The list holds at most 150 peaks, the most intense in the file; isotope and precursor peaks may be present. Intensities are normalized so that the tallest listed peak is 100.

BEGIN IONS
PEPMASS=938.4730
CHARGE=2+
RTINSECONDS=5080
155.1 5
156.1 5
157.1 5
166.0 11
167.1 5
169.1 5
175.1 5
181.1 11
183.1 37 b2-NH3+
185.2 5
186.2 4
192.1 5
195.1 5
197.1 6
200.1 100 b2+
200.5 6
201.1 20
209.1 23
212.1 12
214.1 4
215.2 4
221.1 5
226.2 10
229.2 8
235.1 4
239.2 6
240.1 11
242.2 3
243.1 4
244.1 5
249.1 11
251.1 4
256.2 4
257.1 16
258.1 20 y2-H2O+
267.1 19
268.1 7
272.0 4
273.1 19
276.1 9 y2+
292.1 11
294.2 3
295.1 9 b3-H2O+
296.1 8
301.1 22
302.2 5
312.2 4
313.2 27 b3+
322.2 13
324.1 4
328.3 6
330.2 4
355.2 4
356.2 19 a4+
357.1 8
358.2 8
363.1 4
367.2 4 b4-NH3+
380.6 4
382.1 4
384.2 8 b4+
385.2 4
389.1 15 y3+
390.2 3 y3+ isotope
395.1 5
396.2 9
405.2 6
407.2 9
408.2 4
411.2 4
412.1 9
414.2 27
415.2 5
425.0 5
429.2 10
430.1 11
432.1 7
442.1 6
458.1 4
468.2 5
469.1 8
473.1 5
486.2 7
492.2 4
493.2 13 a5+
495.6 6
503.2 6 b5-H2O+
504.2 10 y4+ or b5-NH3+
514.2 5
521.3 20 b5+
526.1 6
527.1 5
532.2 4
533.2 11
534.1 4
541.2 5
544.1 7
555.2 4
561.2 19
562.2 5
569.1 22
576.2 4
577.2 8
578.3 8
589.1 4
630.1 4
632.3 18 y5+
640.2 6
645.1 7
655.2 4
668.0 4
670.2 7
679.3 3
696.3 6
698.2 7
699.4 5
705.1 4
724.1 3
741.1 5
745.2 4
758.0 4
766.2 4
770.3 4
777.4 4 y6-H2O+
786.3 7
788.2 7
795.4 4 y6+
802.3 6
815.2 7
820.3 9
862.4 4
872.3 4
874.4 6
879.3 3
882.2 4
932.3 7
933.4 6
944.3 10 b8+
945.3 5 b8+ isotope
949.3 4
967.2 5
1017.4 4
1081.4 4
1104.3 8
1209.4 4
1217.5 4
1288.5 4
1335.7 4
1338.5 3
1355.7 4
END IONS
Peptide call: AQIAHFFEHYKDLEK
Confidence in the match: 99%
PTMs: none; Molecular formula: C88H126N22O24; Theoretical neutral mass: 1874.9315 Da; Share of listed intensity explained: 28%; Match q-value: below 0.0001; Taxon: Escherichia coli; Neutral mass: 1874.931 Da

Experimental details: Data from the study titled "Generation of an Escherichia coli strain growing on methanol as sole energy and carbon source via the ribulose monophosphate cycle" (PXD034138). The sample derives from Escherichia coli. Sample conditions: material: cells. The proteins were cleaved with trypsin. For these measurements the instrument was Orbitrap Fusion Lumos. Fragment tolerance: 0.5 m/z.